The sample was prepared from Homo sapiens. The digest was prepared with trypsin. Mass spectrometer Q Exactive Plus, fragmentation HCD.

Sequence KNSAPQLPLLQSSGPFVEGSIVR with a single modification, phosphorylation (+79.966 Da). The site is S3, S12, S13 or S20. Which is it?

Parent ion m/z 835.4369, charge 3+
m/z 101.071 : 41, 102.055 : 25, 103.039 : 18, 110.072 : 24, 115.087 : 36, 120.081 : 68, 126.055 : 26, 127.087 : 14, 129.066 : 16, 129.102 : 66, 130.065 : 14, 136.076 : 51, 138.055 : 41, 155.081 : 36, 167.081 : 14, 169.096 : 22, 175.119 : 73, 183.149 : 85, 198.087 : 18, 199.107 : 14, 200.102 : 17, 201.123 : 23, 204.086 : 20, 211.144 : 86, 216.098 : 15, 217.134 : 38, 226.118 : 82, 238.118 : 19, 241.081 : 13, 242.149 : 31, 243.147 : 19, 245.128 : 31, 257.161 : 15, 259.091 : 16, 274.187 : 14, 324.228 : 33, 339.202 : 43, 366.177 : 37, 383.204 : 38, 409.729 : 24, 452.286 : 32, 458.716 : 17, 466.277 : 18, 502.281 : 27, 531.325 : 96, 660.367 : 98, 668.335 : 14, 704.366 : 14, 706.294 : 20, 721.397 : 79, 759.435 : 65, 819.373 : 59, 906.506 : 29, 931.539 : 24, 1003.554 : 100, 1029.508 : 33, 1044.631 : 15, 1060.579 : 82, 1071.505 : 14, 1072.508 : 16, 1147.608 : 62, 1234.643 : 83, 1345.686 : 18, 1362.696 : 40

KNS[Phospho]APQLPLLQSSGPFVEGSIVR, with S3 as the site. When tested against b7 at 819.373, y12 at 1234.643 and y13 at 1362.696, the placement at S3 holds and the placement at S12 does not. Supporting ion data: b7 at 819.373, y11 at 1147.608 and y12 at 1234.643. Fit: S3, not S13. Judged by y5 at 531.325, y6 at 660.367 and y12 at 1234.643, the fit is to S3 and not to S20.

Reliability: near certain
Assignments:
mz,ion
101.071,Q immonium
102.055,E immonium
120.081,F immonium
127.087,internal-GP-28
155.081,internal-GP
169.096,internal-AP
175.119,y1
183.149,internal-LP-28
198.087,internal-QS-18
201.123,internal-SI
211.144,internal-LP
216.098,internal-QS
217.134,internal-PF-28
226.118,b2-17
242.149,internal-QL
243.147,b2
245.128,internal-PF
257.161,y2-17
274.187,y2
324.228,internal-LPL
339.202,internal-PQL
383.204,b4-98
409.729,b8-98(2+)
452.286,internal-QLPL
458.716,b8(2+)
466.277,b9-98(2+)
502.281,y9(2+)
531.325,y5
660.367,y6
706.294,b6
721.397,b7-98
759.435,y7
819.373,b7
906.506,y8
931.539,b9-98
1003.554,y9
1029.508,b9
1060.579,y10
1147.608,y11
1234.643,y12
1345.686,y13-17
1362.696,y13